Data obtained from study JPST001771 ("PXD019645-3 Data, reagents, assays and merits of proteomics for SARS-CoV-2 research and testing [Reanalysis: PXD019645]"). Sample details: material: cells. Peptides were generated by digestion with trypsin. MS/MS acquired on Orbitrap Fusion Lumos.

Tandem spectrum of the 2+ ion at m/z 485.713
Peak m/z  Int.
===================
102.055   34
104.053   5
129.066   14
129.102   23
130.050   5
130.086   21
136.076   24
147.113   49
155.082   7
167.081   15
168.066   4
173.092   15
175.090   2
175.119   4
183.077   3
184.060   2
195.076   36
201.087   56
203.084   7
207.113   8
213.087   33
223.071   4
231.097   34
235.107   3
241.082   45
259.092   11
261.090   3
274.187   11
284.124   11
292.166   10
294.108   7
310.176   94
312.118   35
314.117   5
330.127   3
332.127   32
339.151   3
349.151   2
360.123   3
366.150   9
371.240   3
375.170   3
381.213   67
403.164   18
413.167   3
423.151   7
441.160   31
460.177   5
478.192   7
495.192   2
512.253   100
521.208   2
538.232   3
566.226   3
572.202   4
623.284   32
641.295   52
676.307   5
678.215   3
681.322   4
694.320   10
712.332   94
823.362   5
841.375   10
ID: EEAEMAYK (99%)
Modifications: none; Formula: C41H63N9O16S; Cleavages seen: 7 of 7; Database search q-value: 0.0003; Neutral mass: 969.411 Da; Order taken from the database: none
Fragment annotation: {"102.055": "a1+", "104.053": "immonium M", "129.102": "y1-H2O+", "130.086": "y1-NH3+", "136.076": "immonium Y", "147.113": "y1+", "173.092": "EA-CO internal", "175.090": "MA-CO internal", "183.077": "EA-H2O internal", "201.087": "EA internal", "203.084": "MA internal", "207.113": "AY-CO internal", "231.097": "a2+", "235.107": "AY internal", "241.082": "b2-H2O+", "259.092": "b2+", "261.090": "EM internal", "292.166": "y2-H2O+", "310.176": "y2+", "312.118": "b3-H2O+", "314.117": "AEM-H2O internal", "330.127": "b3+", "332.127": "AEM internal", "366.150": "MAY internal", "381.213": "y3+", "403.164": "AEMA internal", "441.160": "b4-H2O+", "495.192": "EMAY internal", "512.253": "y4+", "572.202": "b5-H2O+", "623.284": "y5-H2O+", "641.295": "y5+", "694.320": "y6-H2O+", "712.332": "y6+", "823.362": "y7-H2O+", "841.375": "y7+"}